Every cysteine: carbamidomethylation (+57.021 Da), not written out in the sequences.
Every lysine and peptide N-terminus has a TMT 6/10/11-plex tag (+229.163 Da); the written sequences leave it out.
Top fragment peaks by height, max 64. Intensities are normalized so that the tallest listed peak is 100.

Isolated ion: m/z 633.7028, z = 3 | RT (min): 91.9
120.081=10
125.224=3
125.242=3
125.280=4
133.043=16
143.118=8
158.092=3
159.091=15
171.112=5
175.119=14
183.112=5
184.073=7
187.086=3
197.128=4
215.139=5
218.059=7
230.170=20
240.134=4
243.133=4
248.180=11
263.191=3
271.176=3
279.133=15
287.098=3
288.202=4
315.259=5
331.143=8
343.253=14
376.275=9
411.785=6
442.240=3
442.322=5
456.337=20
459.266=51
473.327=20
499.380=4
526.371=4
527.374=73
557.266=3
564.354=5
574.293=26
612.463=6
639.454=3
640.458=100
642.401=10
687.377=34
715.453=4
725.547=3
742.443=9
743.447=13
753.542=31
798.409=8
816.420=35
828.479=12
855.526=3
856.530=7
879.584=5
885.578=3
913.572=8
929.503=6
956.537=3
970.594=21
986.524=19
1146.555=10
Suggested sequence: LLALLCGLELN[+0.9840]GNLR
Confidence: very strong, 99%
PTMs: deamidation on N11 | Molecular formula: C81[13C]4H148N21[15N]O24S | Calculated monoisotopic mass: 1898.0862 Da | Precursor error: +0.2 ppm | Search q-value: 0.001 | Observed mass: 1898.087 Da | Order not shown by the fragments: G12-N13
Peak annotations: {"133.043": "immonium C(cam)", "143.118": "internal GL-CO", "158.092": "y1-NH3", "171.112": "internal GL", "175.119": "y1", "215.139": "internal LE-CO", "218.059": "internal CG", "230.170": "intact tag", "243.133": "internal LE", "271.176": "y2-NH3", "279.133": "y5-NH3 2+", "287.098": "internal N[+0.9840]GN", "288.202": "y2", "315.259": "a1", "331.143": "internal LCG", "343.253": "b1", "442.240": "y4-NH3", "456.337": "b2", "459.266": "y4", "499.380": "a3", "527.374": "b3", "557.266": "y5-NH3", "574.293": "y5", "612.463": "a4", "640.458": "b4", "687.377": "y6", "725.547": "a5", "753.542": "b5", "798.409": "y7-H2O", "816.420": "y7", "885.578": "a6", "913.572": "b6", "929.503": "y8", "970.594": "b7", "986.524": "y9", "1146.555": "y10"}

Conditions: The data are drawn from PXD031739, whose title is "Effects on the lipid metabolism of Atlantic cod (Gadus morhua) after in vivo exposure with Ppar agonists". In terms of species, the sample is from Gadus morhua. Juvenile male Atlantic cod were injected with the Ppar agonists WY-14,643 or GW501516 at low and high dose, or with solvent control. Liver proteomics with TMT 10-plex labelling was used to study effects on lipid metabolism. Conditions of this sample: material: liver. Protein cleavage by trypsin. MS instrument: Q Exactive | fragmentation: HCD.